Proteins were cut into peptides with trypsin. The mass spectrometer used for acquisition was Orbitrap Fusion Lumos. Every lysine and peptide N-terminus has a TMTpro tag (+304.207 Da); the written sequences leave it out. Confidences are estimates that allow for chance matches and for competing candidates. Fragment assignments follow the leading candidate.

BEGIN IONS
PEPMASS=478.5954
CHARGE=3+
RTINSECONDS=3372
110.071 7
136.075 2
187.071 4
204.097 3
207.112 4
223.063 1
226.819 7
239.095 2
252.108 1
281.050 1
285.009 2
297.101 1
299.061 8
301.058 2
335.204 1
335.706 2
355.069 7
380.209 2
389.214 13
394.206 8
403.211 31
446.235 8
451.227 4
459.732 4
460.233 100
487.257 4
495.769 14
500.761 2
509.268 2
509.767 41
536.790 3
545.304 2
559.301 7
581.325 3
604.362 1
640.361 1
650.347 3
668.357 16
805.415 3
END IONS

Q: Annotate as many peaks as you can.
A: 204.10 -> y2, 500.76 -> y9 2+, 581.33 -> b2, 668.36 -> b3, 805.42 -> b4, 403.21 -> b4 2+, 460.23 -> b5 2+, 509.77 -> b6 2+, 559.30 -> b7 2+, 187.07 -> y2-NH3, 650.35 -> b3-H2O, 394.21 -> b4-H2O 2+, 451.23 -> b5-H2O 2+, 640.36 -> a3, 252.11 -> HN internal, 110.07 -> imm H

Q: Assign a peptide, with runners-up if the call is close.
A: EFSHNVVLAN
Conf.: 0.99

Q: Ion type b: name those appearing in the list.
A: b2, b3, b4, b5, b6 and b7.